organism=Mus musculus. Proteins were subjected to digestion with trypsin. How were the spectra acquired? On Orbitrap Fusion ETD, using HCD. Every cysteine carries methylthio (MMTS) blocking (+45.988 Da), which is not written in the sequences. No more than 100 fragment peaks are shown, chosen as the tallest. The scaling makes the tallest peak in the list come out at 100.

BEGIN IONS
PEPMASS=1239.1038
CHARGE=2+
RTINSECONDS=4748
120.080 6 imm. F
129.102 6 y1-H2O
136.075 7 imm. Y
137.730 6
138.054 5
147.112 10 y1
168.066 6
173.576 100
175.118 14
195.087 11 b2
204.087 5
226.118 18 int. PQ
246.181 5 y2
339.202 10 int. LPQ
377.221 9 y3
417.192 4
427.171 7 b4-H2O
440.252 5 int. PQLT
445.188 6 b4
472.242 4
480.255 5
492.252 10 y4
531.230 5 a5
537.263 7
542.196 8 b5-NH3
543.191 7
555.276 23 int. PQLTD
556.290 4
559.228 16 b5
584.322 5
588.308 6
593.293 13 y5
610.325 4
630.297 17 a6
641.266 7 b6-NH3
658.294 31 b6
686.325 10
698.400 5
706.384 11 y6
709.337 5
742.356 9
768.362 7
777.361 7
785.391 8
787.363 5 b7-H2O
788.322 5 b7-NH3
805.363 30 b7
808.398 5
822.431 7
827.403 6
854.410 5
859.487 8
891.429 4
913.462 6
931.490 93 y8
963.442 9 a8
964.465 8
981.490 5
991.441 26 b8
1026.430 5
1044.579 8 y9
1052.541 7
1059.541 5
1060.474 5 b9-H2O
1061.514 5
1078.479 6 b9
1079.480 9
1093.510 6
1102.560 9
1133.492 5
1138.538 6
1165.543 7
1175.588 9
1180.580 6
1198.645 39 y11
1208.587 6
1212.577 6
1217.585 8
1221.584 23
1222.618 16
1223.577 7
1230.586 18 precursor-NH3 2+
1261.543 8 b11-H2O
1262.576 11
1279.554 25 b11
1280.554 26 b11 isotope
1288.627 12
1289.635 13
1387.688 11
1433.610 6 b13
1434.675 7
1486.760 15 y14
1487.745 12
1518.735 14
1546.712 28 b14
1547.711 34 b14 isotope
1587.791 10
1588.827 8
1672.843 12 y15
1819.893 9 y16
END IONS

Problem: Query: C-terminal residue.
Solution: K = lysine.

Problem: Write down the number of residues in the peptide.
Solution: A total of 22 residues.

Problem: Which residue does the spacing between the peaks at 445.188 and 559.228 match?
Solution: The gap comes to 114.040. The residue that fits is asparagine (N), residue mass 114.043.

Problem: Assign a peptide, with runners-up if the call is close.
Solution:
1) HGSYNVFWSSNPGLPQLTDMVK | 0.99

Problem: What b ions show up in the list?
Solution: b2, b4, b5, b6, b7, b8, b9, b11, b13 and b14.

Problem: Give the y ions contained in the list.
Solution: y1, y2, y3, y4, y5, y6, y8, y9, y11, y14, y15 and y16.

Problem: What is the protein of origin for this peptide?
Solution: Mannosyl-oligosaccharide glucosidase (Mogs, Q80UM7), residues 256 to 277.